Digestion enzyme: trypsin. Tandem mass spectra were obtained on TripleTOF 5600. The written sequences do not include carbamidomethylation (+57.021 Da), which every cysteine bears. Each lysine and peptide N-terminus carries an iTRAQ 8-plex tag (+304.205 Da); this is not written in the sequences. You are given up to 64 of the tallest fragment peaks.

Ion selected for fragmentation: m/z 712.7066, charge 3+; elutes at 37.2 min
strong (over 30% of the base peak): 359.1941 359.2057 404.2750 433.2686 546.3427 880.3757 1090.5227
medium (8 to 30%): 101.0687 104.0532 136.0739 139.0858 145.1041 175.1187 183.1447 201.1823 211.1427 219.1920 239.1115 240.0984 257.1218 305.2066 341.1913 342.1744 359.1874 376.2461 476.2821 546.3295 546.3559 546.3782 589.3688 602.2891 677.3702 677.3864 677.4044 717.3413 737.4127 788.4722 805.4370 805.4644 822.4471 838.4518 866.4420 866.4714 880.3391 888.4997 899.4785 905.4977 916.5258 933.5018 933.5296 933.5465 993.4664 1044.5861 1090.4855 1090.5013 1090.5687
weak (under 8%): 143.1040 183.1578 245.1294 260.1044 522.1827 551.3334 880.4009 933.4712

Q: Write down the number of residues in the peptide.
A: Peptide length = 15 residues.

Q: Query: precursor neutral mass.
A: Using (m/z − 1.00728) × 3, the mass is 2135.098 Da.

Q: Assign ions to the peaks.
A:
* 175.1187 = y1
* 359.2057 = y3
* 602.2891 = y5
* 880.3757 = y7
* 993.4664 = y8
* 1090.5227 = y9
* 433.2686 = b1
* 546.3559 = b2
* 677.4044 = b3
* 805.4644 = b4
* 933.5018 = b5
* 341.1913 = y3-18
* 342.1744 = y3-17
* 211.1427 = LP internal
* 260.1044 = MQ internal
* 522.1827 = YDQD internal
* 104.0532 = imm. M
* 136.0739 = imm. Y

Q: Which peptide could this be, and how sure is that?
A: QLMQQLPIYDQDPSR
Confidence: 99%
Looks chimeric with: VFADEVQQQAQLSTIR, 3+, precursor 713.06. Ions: y4 476.2821, y5 589.3688, b4 737.4127, y8 916.5258, y9 1044.5861